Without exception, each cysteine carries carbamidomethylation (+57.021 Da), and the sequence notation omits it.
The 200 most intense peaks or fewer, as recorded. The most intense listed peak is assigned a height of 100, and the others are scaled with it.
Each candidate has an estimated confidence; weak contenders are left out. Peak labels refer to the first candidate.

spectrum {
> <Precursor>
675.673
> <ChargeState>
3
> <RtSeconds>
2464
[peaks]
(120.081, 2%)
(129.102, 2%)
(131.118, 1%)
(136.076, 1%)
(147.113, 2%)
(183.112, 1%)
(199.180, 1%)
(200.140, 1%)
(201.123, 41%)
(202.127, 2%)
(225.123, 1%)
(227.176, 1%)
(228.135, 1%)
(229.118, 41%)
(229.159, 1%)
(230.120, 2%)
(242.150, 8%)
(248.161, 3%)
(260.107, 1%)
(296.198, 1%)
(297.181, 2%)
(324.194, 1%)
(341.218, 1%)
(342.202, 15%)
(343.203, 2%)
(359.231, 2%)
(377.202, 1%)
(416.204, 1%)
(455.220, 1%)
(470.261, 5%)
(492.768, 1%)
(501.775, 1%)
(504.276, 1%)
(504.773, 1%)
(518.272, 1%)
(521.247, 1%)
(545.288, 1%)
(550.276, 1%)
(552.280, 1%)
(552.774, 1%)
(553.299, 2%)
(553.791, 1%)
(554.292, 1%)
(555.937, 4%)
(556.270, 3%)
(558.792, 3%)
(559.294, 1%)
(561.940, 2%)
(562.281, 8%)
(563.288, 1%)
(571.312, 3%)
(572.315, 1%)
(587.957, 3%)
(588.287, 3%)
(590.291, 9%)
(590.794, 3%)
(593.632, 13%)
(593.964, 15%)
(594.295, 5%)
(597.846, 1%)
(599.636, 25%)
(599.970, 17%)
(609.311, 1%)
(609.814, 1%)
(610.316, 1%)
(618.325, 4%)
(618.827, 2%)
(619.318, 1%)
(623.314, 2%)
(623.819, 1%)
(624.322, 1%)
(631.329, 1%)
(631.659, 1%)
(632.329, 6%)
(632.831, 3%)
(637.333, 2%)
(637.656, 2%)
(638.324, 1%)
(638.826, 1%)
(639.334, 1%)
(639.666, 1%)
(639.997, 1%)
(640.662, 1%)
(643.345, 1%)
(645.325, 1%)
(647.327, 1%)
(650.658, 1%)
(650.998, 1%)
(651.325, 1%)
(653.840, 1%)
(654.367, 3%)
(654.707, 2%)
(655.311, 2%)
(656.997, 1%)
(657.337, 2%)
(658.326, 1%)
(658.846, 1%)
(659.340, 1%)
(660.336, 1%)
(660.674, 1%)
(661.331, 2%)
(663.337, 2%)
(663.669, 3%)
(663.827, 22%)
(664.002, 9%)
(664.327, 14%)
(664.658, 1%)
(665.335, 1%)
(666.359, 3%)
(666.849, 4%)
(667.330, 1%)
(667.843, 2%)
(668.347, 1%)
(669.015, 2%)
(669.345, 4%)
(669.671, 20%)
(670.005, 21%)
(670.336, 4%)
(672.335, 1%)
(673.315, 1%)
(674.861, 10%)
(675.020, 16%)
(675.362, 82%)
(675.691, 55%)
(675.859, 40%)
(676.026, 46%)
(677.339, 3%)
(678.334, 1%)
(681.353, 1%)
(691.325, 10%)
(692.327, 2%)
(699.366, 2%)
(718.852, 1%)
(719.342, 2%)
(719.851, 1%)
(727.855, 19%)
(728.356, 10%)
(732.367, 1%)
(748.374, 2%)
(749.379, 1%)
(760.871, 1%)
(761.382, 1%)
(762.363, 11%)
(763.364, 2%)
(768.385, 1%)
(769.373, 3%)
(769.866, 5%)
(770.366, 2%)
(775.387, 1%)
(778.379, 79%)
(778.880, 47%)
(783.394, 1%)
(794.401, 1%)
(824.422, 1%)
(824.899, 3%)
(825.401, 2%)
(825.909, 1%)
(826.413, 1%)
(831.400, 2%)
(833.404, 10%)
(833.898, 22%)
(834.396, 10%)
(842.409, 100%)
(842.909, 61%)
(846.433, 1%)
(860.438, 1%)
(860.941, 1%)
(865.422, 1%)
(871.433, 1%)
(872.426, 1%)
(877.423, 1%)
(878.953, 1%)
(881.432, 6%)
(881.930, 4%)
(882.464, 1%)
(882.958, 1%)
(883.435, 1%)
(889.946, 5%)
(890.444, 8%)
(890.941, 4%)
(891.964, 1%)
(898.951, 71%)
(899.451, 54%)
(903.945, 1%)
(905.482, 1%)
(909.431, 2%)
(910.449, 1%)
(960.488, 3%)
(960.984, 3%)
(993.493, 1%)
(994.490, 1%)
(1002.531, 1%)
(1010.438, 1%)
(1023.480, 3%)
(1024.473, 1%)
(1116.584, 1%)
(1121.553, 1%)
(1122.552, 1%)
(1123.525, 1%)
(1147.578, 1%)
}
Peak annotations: Imm-F (120.08), y1-H2O (129.10), y1 (147.11), internal LL-CO (199.18), a2 (201.12), a2 iso1 (202.13), internal LL (227.18), b2 (229.12), b2 iso1 (230.12), internal LQ (242.15), y2 (248.16), b3-H2O (324.19), b3 (342.20), b3 iso1 (343.20), y3 (377.20), y8^2+ (455.22), b4 (470.26), b8-H2O^2+ (492.77), b8^2+ (501.78), b9-NH3^2+ (550.28), b5-H2O (553.30), b9^2+ (558.79), b9^2+ iso1 (559.29), y14^3+ (561.94), y5 (562.28), y5 iso1 (563.29), b5 (571.31), b5 iso1 (572.32), y10^2+ (590.29), y10^2+ iso1 (590.79), y15^3+ (599.64), y15^3+ iso1 (599.97), b10^2+ (632.33), b10^2+ iso1 (632.83), y16^3+ (637.33), y11-NH3^2+ (655.31), b11-H2O^2+ (658.85), b11-NH3^2+ (659.34), y11^2+ (663.83), y11^2+ iso1 (664.33), b11^2+ (667.84), b11^2+ iso1 (668.35), precursor-H2O^3+ (669.67), precursor-H2O^3+ iso1 (670.01), precursor-H2O^3+ iso2 (670.34), y6-H2O (673.32), b6-H2O (681.35), y6 (691.33), y6 iso1 (692.33), b6 (699.37), y12-H2O^2+ (718.85), y12-NH3^2+ (719.34), y12^2+ (727.86), y12^2+ iso1 (728.36), b12^2+ (732.37), b13^2+ (760.87), y7 (762.36), y7 iso1 (763.36), y13-H2O^2+ (769.37), y13-NH3^2+ (769.87), y13-NH3^2+ iso1 (770.37), y13^2+ (778.38), y13^2+ iso1 (778.88), b14^2+ (824.90), b14^2+ iso1 (825.40), b14^2+ iso2 (825.91), b14^2+ iso3 (826.41), y14-H2O^2+ (833.40), y14-NH3^2+ (833.90), y14-NH3^2+ iso1 (834.40), y14^2+ (842.41), y14^2+ iso1 (842.91), b7 (846.43), y15-H2O^2+ (889.95), y15-NH3^2+ (890.44), y15-NH3^2+ iso1 (890.94), y15^2+ (898.95), y15^2+ iso1 (899.45), y8 (909.43), b8 (1002.53), y9 (1023.48), b9 (1116.58)
Best match: DLLQTQFRNFAEGQETK
Probability: 0.99
Theoretical neutral mass: 2023.9963 Da
Share of listed intensity explained: 66%
Bonds covered: 16 of 16
Observed mass: 2023.997 Da
Order not fixed by the main ion series: none

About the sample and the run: Experimental condition: run type: standard. Ion dissociation was performed by HCD. Origin: chemical peptide synthesis.